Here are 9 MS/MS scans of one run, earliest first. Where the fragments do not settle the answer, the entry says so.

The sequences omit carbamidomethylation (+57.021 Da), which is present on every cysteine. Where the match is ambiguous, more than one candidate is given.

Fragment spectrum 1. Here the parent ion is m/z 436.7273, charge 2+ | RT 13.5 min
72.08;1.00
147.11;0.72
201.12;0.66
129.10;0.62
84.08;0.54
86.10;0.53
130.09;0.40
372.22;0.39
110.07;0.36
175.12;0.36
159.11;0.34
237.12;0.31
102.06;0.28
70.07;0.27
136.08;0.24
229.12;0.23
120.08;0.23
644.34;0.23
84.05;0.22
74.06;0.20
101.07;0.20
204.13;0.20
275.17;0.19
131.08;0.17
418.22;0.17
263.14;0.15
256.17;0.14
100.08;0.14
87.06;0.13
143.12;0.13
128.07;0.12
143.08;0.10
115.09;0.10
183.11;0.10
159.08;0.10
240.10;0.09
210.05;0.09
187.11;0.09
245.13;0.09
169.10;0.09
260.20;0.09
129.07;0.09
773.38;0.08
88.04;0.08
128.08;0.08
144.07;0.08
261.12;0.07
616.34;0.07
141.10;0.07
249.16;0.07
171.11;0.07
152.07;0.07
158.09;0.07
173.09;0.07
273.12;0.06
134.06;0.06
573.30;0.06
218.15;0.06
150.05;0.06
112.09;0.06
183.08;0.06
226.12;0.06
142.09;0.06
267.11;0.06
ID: VEASNPAGK (99%)
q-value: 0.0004
Peak identities: 70.07 is P immonium, 72.08 is V immonium, 84.05 is E-H2O immonium, 84.08 is K-NH3 immonium, 87.06 is N immonium, 102.06 is E immonium, 129.10 is y1-H2O, 130.09 is y1-NH3, 147.11 is y1, 187.11 is y2-NH3, 201.12 is a2, 204.13 is y2, 226.12 is PAG internal, 229.12 is b2, 273.12 is ASN internal, 275.17 is y3, 372.22 is y4, 573.30 is y6, 644.34 is y7, 773.38 is y8

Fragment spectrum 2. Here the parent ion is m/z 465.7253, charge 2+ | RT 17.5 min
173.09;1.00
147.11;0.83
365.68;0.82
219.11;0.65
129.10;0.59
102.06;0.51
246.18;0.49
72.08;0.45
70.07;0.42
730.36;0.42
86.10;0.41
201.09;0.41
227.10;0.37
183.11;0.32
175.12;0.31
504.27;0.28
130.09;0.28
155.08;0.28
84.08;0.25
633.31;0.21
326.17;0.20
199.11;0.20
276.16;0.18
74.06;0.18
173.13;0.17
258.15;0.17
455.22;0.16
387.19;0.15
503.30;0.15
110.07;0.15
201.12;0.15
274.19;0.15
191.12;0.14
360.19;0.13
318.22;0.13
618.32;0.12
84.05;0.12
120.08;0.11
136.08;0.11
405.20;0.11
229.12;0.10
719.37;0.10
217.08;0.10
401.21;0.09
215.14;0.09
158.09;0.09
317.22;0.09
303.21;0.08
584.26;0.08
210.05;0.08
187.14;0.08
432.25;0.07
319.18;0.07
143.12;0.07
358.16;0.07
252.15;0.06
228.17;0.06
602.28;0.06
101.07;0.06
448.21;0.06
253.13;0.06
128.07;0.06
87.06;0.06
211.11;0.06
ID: AEPEVEEK (99%)
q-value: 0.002
Peak identities: 70.07 is P immonium, 72.08 is V immonium, 84.05 is E-H2O immonium, 84.08 is K-NH3 immonium, 102.06 is E immonium, 129.10 is y1-H2O, 130.09 is y1-NH3, 147.11 is y1, 173.09 is a2, 199.11 is EP-CO internal, 201.09 is b2, 201.12 is EV-CO internal, 211.11 is EV-H2O internal, 227.10 is EP internal, 229.12 is EV internal, 258.15 is y2-H2O, 276.16 is y2, 326.17 is PEV internal, 358.16 is EVE internal, 365.68 is y6^2, 387.19 is y3-H2O, 405.20 is y3, 455.22 is EPEV internal, 504.27 is y4, 584.26 is PEVEE internal, 633.31 is y5, 730.36 is y6

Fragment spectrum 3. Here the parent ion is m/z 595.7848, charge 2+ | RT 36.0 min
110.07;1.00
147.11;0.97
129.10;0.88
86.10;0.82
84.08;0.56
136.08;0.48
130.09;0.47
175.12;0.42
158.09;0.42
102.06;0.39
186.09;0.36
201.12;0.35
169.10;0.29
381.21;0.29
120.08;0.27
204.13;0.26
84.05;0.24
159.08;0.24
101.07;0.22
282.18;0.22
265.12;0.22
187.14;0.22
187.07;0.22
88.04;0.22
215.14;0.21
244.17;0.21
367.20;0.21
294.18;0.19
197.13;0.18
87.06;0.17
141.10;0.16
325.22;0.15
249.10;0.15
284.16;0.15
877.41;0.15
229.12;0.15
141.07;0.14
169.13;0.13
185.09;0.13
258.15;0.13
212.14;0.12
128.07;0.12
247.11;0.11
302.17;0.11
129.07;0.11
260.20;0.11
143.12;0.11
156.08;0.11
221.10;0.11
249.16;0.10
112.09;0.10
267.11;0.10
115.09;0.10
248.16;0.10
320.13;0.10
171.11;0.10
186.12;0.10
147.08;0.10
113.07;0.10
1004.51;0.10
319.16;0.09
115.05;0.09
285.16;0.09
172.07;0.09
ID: NAQSLQNMER (55%)
Peak identities: 84.05 is E-H2O immonium, 86.10 is L/I immonium, 87.06 is a1, 101.07 is Q immonium, 102.06 is E immonium, 112.09 is R-NH3 immonium, 158.09 is a2, 175.12 is y1, 186.09 is b2, 877.41 is y7

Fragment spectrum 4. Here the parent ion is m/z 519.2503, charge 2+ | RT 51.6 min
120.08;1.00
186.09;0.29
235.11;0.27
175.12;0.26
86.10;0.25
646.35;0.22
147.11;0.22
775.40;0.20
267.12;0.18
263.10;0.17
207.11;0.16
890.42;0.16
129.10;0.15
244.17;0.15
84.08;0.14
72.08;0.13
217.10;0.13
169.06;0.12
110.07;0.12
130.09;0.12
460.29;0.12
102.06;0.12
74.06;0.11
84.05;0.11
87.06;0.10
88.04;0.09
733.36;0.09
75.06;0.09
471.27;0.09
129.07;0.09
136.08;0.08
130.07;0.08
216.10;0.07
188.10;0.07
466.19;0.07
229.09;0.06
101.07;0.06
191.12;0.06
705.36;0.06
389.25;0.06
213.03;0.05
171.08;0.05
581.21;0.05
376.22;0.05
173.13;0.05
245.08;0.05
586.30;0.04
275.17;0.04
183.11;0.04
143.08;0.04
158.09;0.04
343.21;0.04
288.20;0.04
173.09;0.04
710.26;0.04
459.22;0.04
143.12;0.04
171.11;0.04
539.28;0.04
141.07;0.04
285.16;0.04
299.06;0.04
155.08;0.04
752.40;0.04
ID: FDEGEATLR (99%)
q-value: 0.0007
Peak identities: 74.06 is T immonium, 84.05 is E-H2O immonium, 86.10 is L/I immonium, 88.04 is D immonium, 102.06 is E immonium, 120.08 is F immonium, 158.09 is y1-NH3, 175.12 is y1, 235.11 is a2, 263.10 is b2, 288.20 is y2, 389.25 is y3, 460.29 is y4, 646.35 is y6, 775.40 is y7, 890.42 is y8

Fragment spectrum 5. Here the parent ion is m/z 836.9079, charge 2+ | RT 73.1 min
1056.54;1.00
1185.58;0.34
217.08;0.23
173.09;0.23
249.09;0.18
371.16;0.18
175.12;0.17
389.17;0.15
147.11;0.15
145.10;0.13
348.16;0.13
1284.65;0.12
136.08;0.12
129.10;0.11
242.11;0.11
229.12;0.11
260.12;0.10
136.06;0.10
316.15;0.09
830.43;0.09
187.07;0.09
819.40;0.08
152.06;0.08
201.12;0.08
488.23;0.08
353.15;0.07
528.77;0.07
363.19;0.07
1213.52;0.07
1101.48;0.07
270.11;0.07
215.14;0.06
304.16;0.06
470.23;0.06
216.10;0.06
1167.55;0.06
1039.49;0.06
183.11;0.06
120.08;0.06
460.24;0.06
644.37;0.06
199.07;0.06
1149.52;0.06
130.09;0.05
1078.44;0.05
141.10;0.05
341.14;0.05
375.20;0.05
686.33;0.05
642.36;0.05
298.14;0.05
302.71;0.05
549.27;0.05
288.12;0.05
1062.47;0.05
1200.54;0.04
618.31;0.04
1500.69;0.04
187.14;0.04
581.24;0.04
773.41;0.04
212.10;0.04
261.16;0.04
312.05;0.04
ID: TASEVEPEGELQVER (99%)
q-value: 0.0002
Peak identities: 145.10 is a2, 173.09 is b2, 175.12 is y1, 187.07 is EG internal, 199.07 is SE-H2O internal, 201.12 is EV-CO internal, 217.08 is SE internal, 229.12 is EV internal, 242.11 is b3-H2O, 260.12 is b3, 270.11 is ASE-H2O internal, 288.12 is ASE internal, 298.14 is SEV-H2O internal, 304.16 is y2, 316.15 is SEV internal, 371.16 is b4-H2O, 389.17 is b4, 460.24 is a5, 470.23 is b5-H2O, 488.23 is b5, 528.77 is y9^2, 644.37 is y5, 773.41 is y6, 830.43 is y7, 1056.54 is y9, 1167.55 is y10-H2O, 1185.58 is y10, 1284.65 is y11

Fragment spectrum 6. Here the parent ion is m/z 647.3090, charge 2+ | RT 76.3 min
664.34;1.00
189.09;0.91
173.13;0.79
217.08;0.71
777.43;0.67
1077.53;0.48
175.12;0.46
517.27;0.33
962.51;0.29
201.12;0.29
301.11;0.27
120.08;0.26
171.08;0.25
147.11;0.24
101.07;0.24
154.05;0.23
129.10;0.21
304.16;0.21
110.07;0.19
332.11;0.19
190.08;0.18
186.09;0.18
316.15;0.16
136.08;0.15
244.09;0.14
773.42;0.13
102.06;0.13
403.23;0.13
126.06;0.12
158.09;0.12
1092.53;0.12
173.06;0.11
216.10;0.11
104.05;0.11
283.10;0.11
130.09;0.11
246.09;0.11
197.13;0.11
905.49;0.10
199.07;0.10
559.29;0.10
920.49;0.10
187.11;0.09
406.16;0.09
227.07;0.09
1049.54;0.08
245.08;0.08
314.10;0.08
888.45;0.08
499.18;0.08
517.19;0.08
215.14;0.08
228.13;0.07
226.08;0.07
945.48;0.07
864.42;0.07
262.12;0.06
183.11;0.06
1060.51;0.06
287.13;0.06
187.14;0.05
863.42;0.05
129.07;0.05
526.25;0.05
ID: SEDGQIFNVER (99%)
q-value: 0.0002
Peak identities: 101.07 is Q immonium, 102.06 is E immonium, 120.08 is F immonium, 158.09 is y1-NH3, 173.06 is DG internal, 175.12 is y1, 186.09 is GQ internal, 189.09 is a2, 199.07 is b2-H2O, 217.08 is b2, 227.07 is ED-H2O internal, 245.08 is ED internal, 262.12 is FN internal, 287.13 is y2-NH3, 301.11 is DGQ internal, 304.16 is y2, 314.10 is b3-H2O, 332.11 is b3, 403.23 is y3, 499.18 is b5-H2O, 517.19 is b5, 517.27 is y4, 664.34 is y5, 777.43 is y6, 888.45 is y7-NH3, 905.49 is y7, 945.48 is y8-NH3, 962.51 is y8, 1060.51 is y9-NH3, 1077.53 is y9

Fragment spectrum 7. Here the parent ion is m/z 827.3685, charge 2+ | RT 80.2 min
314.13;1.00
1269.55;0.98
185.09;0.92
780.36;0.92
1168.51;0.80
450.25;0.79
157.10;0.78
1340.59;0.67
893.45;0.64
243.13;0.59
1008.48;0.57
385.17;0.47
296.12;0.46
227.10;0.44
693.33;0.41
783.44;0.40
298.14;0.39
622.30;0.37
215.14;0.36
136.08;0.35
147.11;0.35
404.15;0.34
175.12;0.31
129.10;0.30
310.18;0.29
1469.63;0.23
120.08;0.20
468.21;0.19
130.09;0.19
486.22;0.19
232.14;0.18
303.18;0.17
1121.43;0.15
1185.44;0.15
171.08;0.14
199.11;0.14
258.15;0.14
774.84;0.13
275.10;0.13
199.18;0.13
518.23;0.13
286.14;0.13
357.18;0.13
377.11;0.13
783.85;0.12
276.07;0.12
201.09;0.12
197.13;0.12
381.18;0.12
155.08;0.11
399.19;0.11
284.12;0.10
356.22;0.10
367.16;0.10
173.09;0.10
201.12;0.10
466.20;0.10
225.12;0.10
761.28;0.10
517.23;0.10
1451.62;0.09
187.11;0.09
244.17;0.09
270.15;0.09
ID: SPEATCDLSAGDFAGR (90%)
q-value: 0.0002
Peak identities: 120.08 is F immonium, 155.08 is AT-H2O internal, 157.10 is a2, 173.09 is AT internal, 175.12 is y1, 185.09 is b2, 199.11 is PE-CO internal, 201.09 is EA internal, 201.12 is LS internal, 227.10 is PE internal, 232.14 is y2, 276.07 is CD internal, 286.14 is a3, 296.12 is b3-H2O, 298.14 is PEA internal, 303.18 is y3, 314.13 is b3, 357.18 is a4, 367.16 is b4-H2O, 377.11 is TCD internal, 385.17 is b4, 399.19 is PEAT internal, 450.25 is y4, 468.21 is b5-H2O, 486.22 is b5, 622.30 is y6, 693.33 is y7, 761.28 is b7, 774.84 is y15-H2O^2, 780.36 is y8, 783.85 is y15^2, 893.45 is y9, 1008.48 is y10, 1168.51 is y11, 1269.55 is y12, 1340.59 is y13, 1451.62 is y14-H2O, 1469.63 is y14

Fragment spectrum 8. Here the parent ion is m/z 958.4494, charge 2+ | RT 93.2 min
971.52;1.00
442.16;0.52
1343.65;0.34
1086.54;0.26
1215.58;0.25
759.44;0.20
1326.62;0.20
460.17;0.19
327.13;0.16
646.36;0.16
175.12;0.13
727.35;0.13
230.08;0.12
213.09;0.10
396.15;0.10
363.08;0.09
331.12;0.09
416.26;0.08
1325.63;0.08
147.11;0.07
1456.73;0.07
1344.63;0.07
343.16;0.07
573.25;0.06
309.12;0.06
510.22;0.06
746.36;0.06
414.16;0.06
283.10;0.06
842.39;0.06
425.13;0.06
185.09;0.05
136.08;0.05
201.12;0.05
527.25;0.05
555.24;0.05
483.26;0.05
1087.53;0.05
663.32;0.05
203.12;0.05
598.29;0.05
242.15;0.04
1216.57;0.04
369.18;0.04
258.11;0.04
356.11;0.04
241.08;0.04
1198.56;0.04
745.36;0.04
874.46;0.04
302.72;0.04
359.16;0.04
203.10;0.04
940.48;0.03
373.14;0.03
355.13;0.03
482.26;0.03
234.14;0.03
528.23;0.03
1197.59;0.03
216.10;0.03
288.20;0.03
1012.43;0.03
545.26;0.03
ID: ETNDIQEDPDITEQLR (99%)
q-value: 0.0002
Peak identities: 175.12 is y1, 203.10 is a2, 213.09 is b2-H2O, 216.10 is TN internal, 230.08 is ND internal, 242.15 is IQ internal, 258.11 is QE internal, 288.20 is y2, 327.13 is b3-H2O, 331.12 is TND internal, 343.16 is NDI internal, 355.13 is QED-H2O internal, 359.16 is TEQ internal, 373.14 is QED internal, 416.26 is y3, 442.16 is b4-H2O, 460.17 is b4, 545.26 is a5, 555.24 is b5-H2O, 573.25 is b5, 646.36 is y5, 663.32 is y11-H2O^2, 759.44 is y6, 874.46 is y7, 971.52 is y8, 1086.54 is y9, 1197.59 is y10-H2O, 1198.56 is y10-NH3, 1215.58 is y10, 1325.63 is y11-H2O, 1326.62 is y11-NH3, 1343.65 is y11, 1456.73 is y12

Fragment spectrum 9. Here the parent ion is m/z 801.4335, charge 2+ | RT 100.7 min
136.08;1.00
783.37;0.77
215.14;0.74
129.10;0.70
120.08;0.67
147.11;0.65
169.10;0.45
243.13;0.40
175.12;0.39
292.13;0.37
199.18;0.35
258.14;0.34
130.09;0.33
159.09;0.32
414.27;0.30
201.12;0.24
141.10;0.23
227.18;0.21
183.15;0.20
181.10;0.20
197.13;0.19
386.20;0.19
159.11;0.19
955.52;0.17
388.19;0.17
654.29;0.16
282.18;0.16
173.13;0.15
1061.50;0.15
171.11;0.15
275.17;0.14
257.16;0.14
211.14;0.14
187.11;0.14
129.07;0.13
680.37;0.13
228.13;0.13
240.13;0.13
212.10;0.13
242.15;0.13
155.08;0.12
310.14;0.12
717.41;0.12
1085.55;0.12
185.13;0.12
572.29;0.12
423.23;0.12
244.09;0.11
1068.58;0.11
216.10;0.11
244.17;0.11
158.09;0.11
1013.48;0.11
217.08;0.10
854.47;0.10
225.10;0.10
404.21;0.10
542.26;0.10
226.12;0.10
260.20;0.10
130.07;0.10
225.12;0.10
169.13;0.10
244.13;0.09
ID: EIYQLTHSLIEQK (99%)
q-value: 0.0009
Peak identities: 129.10 is y1-H2O, 130.09 is y1-NH3, 136.08 is Y immonium, 147.11 is y1, 215.14 is a2, 225.12 is b2-H2O, 243.13 is b2, 257.16 is y2-H2O, 258.14 is y2-NH3, 275.17 is y2, 386.20 is y3-H2O, 388.19 is b3-H2O, 404.21 is y3, 680.37 is y11^2, 717.41 is y6, 854.47 is y7, 955.52 is y8, 1085.55 is b9

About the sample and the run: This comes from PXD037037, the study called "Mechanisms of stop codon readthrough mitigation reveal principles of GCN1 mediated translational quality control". Species in the dataset: Caenorhabditis elegans and Homo sapiens. Digested with trypsin. Instrument and fragmentation method: Q Exactive HF, HCD.